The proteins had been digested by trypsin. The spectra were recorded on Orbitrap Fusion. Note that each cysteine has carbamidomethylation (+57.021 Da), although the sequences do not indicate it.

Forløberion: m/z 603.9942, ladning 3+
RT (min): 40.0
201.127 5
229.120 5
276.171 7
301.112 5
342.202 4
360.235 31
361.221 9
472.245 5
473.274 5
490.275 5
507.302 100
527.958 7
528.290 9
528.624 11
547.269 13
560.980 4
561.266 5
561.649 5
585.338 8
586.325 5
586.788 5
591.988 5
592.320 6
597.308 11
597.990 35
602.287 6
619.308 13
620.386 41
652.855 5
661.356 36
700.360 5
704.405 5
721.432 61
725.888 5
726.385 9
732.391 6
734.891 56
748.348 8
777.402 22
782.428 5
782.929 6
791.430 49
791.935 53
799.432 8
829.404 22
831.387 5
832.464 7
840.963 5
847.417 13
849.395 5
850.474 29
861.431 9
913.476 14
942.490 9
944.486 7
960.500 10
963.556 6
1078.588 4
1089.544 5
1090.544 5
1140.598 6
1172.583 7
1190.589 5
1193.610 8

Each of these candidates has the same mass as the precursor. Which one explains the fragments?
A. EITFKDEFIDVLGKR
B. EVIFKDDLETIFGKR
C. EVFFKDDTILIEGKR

Chosen: B (EVIFKDDLETIFGKR).

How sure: 0.99
Explained peaks: 229.120 b2, 276.171 int(FK), 342.202 b3, 360.235 y3, 361.221 y6++, 472.245 b8-NH3++, 473.274 y8-H2O++, 490.275 y4-NH3, 507.302 y4, 527.958 y13+++, 528.290 y13+++ iso1, 528.624 y13+++ iso2, 560.980 y14+++, 586.788 b10-H2O++, 597.308 y10++, 597.990 precursor-H2O+++, 620.386 y5, 661.356 y11++, 704.405 y6-NH3, 721.432 y6, 726.385 y12-NH3++, 732.391 b6, 734.891 y12++, 782.428 y13-H2O++, 782.929 y13-H2O++ iso1, 791.430 y13++, 791.935 y13++ iso1, 829.404 b7-H2O, 832.464 y7-H2O, 840.963 y14++, 847.417 b7, 850.474 y7, 942.490 b8-H2O, 960.500 b8, 963.556 y8, 1078.588 y9, 1089.544 b9, 1090.544 b9 iso1, 1172.583 b10-H2O, 1190.589 b10, 1193.610 y10
Another precursor seems to contribute: FLNNALNLNVDFYKK (3+), giving 585.338 y4, 700.360 y5, 799.432 y6, 913.476 y7, 1140.598 y9